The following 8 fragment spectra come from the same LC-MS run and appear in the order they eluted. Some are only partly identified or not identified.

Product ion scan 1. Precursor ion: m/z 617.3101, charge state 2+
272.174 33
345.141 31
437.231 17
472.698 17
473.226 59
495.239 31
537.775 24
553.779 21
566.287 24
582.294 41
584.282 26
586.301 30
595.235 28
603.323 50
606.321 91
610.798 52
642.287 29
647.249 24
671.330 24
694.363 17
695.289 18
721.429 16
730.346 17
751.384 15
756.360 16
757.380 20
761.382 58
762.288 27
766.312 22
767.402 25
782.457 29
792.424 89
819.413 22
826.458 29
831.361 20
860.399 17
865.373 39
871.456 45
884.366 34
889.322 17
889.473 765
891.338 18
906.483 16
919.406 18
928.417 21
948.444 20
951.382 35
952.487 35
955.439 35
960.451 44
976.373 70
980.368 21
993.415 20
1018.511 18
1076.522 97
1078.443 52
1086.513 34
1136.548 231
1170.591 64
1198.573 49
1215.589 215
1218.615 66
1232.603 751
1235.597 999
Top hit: ASGEPSVESSRK 0.90
Share of listed intensity explained: 21%; Protein match: Dihydropyrimidinase-related protein 2 (Dpysl2, A0AAQ4VMY7); Protein positions: 85-96
Peak assignments:
272.174 33 unknown
345.141 31 b4
437.231 17 unknown
472.698 17 unknown
473.226 59 unknown
495.239 31 unknown
537.775 24 unknown
553.779 21 unknown
566.287 24 unknown
582.294 41 unknown
584.282 26 unknown
586.301 30 unknown
595.235 28 unknown
603.323 50 unknown
606.321 91 y5
610.798 52 unknown
642.287 29 unknown
647.249 24 unknown
671.330 24 unknown
694.363 17 unknown
695.289 18 unknown
721.429 16 unknown
730.346 17 unknown
751.384 15 unknown
756.360 16 unknown
757.380 20 unknown
761.382 58 unknown
762.288 27 unknown
766.312 22 unknown
767.402 25 unknown
782.457 29 unknown
792.424 89 y7
819.413 22 unknown
826.458 29 unknown
831.361 20 unknown
860.399 17 unknown
865.373 39 unknown
871.456 45 y8-H2O
884.366 34 unknown
889.322 17 unknown
889.473 765 y8
891.338 18 unknown
906.483 16 unknown
919.406 18 unknown
928.417 21 unknown
948.444 20 unknown
951.382 35 unknown
952.487 35 unknown
955.439 35 unknown
960.451 44 unknown
976.373 70 unknown
980.368 21 unknown
993.415 20 unknown
1018.511 18 y9
1076.522 97 unknown
1078.443 52 unknown
1086.513 34 unknown
1136.548 231 unknown
1170.591 64 unknown
1198.573 49 unknown
1215.589 215 unknown
1218.615 66 unknown
1232.603 751 unknown
1235.597 999 unknown

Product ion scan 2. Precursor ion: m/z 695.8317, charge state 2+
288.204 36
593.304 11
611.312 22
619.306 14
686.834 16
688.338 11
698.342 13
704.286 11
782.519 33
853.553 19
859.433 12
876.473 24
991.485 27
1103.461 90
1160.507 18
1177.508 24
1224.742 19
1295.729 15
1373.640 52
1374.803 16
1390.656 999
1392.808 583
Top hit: NVADDTRSEDLR 0.90
Share of listed intensity explained: 59%
Peak assignments:
288.204 36 y2
593.304 11 unknown
611.312 22 unknown
619.306 14 y5
686.834 16 precursor-H2O++
688.338 11 unknown
698.342 13 unknown
704.286 11 unknown
782.519 33 unknown
853.553 19 unknown
859.433 12 y7-NH3
876.473 24 unknown
991.485 27 y8
1103.461 90 b10
1160.507 18 y10-NH3
1177.508 24 unknown
1224.742 19 unknown
1295.729 15 unknown
1373.640 52 unknown
1374.803 16 unknown
1390.656 999 precursor
1392.808 583 unknown

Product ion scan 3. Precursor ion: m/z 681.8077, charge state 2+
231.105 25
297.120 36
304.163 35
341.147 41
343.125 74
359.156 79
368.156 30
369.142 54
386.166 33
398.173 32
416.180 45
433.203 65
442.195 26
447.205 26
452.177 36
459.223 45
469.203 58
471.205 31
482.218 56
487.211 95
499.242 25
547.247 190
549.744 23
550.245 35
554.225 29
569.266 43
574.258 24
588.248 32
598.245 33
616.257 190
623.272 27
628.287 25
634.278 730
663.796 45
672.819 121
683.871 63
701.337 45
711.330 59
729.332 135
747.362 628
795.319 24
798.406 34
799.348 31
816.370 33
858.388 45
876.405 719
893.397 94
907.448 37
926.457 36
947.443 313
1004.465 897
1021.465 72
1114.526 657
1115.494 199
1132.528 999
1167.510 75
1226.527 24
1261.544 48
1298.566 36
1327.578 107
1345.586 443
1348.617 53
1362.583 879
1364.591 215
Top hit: EDKNEISENER 0.75; else another sequence or form 0.25
Peak assignments:
231.105 25 unknown
297.120 36 unknown
304.163 35 y2
341.147 41 unknown
343.125 74 unknown
359.156 79 unknown
368.156 30 unknown
369.142 54 unknown
386.166 33 unknown
398.173 32 unknown
416.180 45 unknown
433.203 65 unknown
442.195 26 unknown
447.205 26 unknown
452.177 36 unknown
459.223 45 unknown
469.203 58 b4-H2O
471.205 31 unknown
482.218 56 unknown
487.211 95 b4
499.242 25 unknown
547.247 190 y4
549.744 23 unknown
550.245 35 unknown
554.225 29 unknown
569.266 43 unknown
574.258 24 unknown
588.248 32 unknown
598.245 33 b5-H2O
616.257 190 b5
623.272 27 unknown
628.287 25 unknown
634.278 730 y5
663.796 45 unknown
672.819 121 unknown
683.871 63 unknown
701.337 45 unknown
711.330 59 b6-H2O
729.332 135 unknown
747.362 628 y6
795.319 24 unknown
798.406 34 unknown
799.348 31 b7-NH3
816.370 33 b7
858.388 45 y7-H2O
876.405 719 y7
893.397 94 unknown
907.448 37 unknown
926.457 36 unknown
947.443 313 unknown
1004.465 897 unknown
1021.465 72 unknown
1114.526 657 unknown
1115.494 199 unknown
1132.528 999 unknown
1167.510 75 unknown
1226.527 24 unknown
1261.544 48 unknown
1298.566 36 unknown
1327.578 107 unknown
1345.586 443 unknown
1348.617 53 unknown
1362.583 879 unknown
1364.591 215 unknown

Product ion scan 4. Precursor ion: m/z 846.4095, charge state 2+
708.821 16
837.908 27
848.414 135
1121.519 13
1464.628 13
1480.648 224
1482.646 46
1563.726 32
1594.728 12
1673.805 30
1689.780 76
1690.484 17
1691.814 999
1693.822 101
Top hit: KEAELDMNEELDKK 0.60; else another sequence or form 0.40
Peak assignments:
708.821 16 unknown
837.908 27 precursor-NH3++
848.414 135 unknown
1121.519 13 y9
1464.628 13 unknown
1480.648 224 unknown
1482.646 46 unknown
1563.726 32 y13
1594.728 12 unknown
1673.805 30 unknown
1689.780 76 unknown
1690.484 17 unknown
1691.814 999 precursor
1693.822 101 unknown

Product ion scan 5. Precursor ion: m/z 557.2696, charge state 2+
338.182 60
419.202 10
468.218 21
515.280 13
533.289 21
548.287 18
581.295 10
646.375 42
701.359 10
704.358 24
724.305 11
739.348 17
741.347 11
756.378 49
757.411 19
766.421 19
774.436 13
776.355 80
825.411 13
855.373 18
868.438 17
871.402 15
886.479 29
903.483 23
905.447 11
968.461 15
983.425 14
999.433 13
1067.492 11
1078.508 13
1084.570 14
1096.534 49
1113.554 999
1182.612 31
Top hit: LEDFRDYR 0.90
Share of listed intensity explained: 14%
Peak assignments:
338.182 60 y2
419.202 10 unknown
468.218 21 unknown
515.280 13 unknown
533.289 21 unknown
548.287 18 unknown
581.295 10 unknown
646.375 42 unknown
701.359 10 unknown
704.358 24 unknown
724.305 11 unknown
739.348 17 y5-NH3
741.347 11 unknown
756.378 49 y5
757.411 19 unknown
766.421 19 unknown
774.436 13 unknown
776.355 80 b6
825.411 13 unknown
855.373 18 unknown
868.438 17 unknown
871.402 15 y6
886.479 29 unknown
903.483 23 unknown
905.447 11 unknown
968.461 15 unknown
983.425 14 y7-NH3
999.433 13 unknown
1067.492 11 unknown
1078.508 13 unknown
1084.570 14 unknown
1096.534 49 unknown
1113.554 999 unknown
1182.612 31 unknown

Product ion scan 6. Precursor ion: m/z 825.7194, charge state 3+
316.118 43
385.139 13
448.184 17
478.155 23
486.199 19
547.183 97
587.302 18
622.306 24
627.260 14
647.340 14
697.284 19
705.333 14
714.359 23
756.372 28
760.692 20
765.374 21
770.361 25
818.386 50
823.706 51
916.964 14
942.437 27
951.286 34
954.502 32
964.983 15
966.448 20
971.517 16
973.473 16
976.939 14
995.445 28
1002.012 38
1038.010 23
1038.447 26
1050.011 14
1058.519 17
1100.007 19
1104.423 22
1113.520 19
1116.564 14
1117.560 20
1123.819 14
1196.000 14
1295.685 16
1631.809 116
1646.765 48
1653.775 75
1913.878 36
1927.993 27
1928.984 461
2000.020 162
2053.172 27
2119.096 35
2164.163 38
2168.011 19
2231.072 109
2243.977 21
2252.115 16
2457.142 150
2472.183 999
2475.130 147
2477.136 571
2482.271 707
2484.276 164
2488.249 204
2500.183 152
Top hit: DEAC[Carbamidomethyl]APTVGALRPC[Carbamidomethyl]ATYPQQNR 0.60; else another sequence or form 0.40
Peak assignments:
316.118 43 b3
385.139 13 unknown
448.184 17 unknown
478.155 23 unknown
486.199 19 unknown
547.183 97 b5
587.302 18 unknown
622.306 24 unknown
627.260 14 unknown
647.340 14 unknown
697.284 19 unknown
705.333 14 unknown
714.359 23 unknown
756.372 28 unknown
760.692 20 unknown
765.374 21 unknown
770.361 25 unknown
818.386 50 unknown
823.706 51 unknown
916.964 14 unknown
942.437 27 unknown
951.286 34 unknown
954.502 32 unknown
964.983 15 y17++
966.448 20 unknown
971.517 16 unknown
973.473 16 unknown
976.939 14 unknown
995.445 28 unknown
1002.012 38 unknown
1038.010 23 unknown
1038.447 26 unknown
1050.011 14 unknown
1058.519 17 unknown
1100.007 19 unknown
1104.423 22 unknown
1113.520 19 unknown
1116.564 14 unknown
1117.560 20 unknown
1123.819 14 unknown
1196.000 14 unknown
1295.685 16 unknown
1631.809 116 y14
1646.765 48 unknown
1653.775 75 unknown
1913.878 36 b18-NH3
1927.993 27 unknown
1928.984 461 y17
2000.020 162 y18
2053.172 27 unknown
2119.096 35 unknown
2164.163 38 unknown
2168.011 19 unknown
2231.072 109 y20
2243.977 21 unknown
2252.115 16 unknown
2457.142 150 unknown
2472.183 999 unknown
2475.130 147 unknown
2477.136 571 unknown
2482.271 707 unknown
2484.276 164 unknown
2488.249 204 unknown
2500.183 152 unknown

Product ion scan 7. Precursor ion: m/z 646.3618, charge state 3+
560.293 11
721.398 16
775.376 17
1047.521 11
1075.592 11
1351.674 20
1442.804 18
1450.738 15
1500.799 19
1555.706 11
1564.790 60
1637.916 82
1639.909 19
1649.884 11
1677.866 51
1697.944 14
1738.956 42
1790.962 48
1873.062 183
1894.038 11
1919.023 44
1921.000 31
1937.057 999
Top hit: RRQPPPETIM[Oxidation]EVNLLK 0.90
Share of listed intensity explained: 69%; Protein match: Disks large homolog 3 (Dlg3, P70175); Protein positions: 234-249
Peak assignments:
560.293 11 unknown
721.398 16 unknown
775.376 17 unknown
1047.521 11 unknown
1075.592 11 b9
1351.674 20 b11
1442.804 18 unknown
1450.738 15 b12
1500.799 19 unknown
1555.706 11 unknown
1564.790 60 b13
1637.916 82 unknown
1639.909 19 unknown
1649.884 11 unknown
1677.866 51 b14
1697.944 14 unknown
1738.956 42 unknown
1790.962 48 b15
1873.062 183 unknown
1894.038 11 unknown
1919.023 44 unknown
1921.000 31 unknown
1937.057 999 precursor

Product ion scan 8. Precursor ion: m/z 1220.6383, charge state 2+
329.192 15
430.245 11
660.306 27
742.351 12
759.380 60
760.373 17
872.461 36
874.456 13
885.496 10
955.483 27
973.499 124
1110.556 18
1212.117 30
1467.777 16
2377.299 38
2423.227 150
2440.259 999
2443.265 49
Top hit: AM[Oxidation]NLDVVLTPM[Oxidation]LGPALDLNTPGR 0.90
Share of listed intensity explained: 22%; Protein match: Fatty-acid amide hydrolase 1 (Faah, O08914); Protein positions: 464-486
Peak assignments:
329.192 15 y3
430.245 11 y4
660.306 27 b6
742.351 12 b7-NH3
759.380 60 b7
760.373 17 unknown
872.461 36 b8
874.456 13 unknown
885.496 10 y8
955.483 27 b9-H2O
973.499 124 b9
1110.556 18 unknown
1212.117 30 precursor-NH3++
1467.777 16 y14
2377.299 38 unknown
2423.227 150 unknown
2440.259 999 unknown
2443.265 49 unknown

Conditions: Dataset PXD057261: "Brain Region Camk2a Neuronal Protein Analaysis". The sample was taken from Mus musculus. Camk2a+ excitatory neurons in mice were labelled in vivo with a cell-type-specific BONCAT tool (mutant PheRS expressed under Camk2a-Cre), brain regions were dissected, and labelled nascent proteins were enriched and analysed by LC-MS. These runs compare cortex from a BONCAT transgenic mouse with a wild-type background control to identify labelled neuronal proteins. Sample conditions: extract: BONCAT-labelled protein enrichment (DBCO beads). The protease here was trypsin. Which instrument? timsTOF Pro.